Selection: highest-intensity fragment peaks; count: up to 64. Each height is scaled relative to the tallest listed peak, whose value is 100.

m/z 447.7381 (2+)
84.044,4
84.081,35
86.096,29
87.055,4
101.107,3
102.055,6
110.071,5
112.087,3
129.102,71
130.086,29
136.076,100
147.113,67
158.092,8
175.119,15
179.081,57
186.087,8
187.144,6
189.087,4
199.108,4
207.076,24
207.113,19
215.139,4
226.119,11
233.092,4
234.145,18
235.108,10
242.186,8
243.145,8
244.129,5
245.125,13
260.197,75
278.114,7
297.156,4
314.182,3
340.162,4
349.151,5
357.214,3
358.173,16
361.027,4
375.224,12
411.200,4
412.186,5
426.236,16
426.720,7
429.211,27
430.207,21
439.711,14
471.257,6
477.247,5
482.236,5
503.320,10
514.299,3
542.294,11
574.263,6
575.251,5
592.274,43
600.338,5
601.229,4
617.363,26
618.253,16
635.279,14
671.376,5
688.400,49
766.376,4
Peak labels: y1+ +K at 147.11; y2+ +I at 260.20; y3+ +N(deam) at 375.22; y6+ +YNN at 766.38; b5+ at 635.28; y1-H2O+ at 129.10; y1-NH3+ at 130.09; y2-H2O+ at 242.19; y3-H2O+ at 357.21; y4-H2O+ at 471.26; b5-NH3+ at 618.25; a1+ at 101.11; imm K-NH3 at 84.08; imm L/I at 86.10; imm N at 87.06; imm Y at 136.08
Top hit: KYNNN(deam)IK 60%; KYN(deam)NNIK 30%
Positional isomers that this scan does not fully resolve.
Neutral mass: 893.462 Da

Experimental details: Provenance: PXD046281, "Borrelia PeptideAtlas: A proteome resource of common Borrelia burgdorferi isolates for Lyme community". The sample comes from Borreliella burgdorferi.